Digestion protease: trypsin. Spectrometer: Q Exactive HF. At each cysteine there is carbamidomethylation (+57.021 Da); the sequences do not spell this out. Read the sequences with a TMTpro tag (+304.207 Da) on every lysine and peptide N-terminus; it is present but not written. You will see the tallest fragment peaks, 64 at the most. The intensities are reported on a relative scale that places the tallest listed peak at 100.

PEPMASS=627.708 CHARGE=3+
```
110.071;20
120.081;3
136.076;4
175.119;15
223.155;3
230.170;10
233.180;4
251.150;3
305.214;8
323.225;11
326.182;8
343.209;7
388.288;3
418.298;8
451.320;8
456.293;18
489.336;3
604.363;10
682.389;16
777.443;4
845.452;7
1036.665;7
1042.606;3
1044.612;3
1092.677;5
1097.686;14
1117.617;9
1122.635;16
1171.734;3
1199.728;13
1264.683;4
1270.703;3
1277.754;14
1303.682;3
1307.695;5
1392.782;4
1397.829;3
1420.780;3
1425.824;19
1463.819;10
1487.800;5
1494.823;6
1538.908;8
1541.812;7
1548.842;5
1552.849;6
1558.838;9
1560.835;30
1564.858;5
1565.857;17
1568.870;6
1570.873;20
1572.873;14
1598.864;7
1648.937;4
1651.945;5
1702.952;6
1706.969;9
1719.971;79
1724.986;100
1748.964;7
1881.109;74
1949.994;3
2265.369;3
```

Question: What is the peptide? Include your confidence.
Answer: LADKYPELPAR, 99%

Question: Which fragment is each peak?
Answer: 1881.109 is p, 1425.824 is b7, 456.293 is y4, 682.389 is y6, 175.119 is y1, 1277.754 is y8, 1199.728 is b5, 604.363 is b3, 1463.819 is y10, 1538.908 is b8, 305.214 is tag ion, 418.298 is b1, 326.182 is y3-NH3, 1036.665 is b4, 845.452 is y7, 343.209 is y3, 1392.782 is y9, 136.076 is Imm-Y, 1171.734 is a5, 1397.829 is a7, 489.336 is b2

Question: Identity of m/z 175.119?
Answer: It is y1 at m/z 175.119: the last residue (R), charge 1+.

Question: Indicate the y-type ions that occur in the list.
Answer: y1, y3, y4, y6, y7, y8, y9 and y10.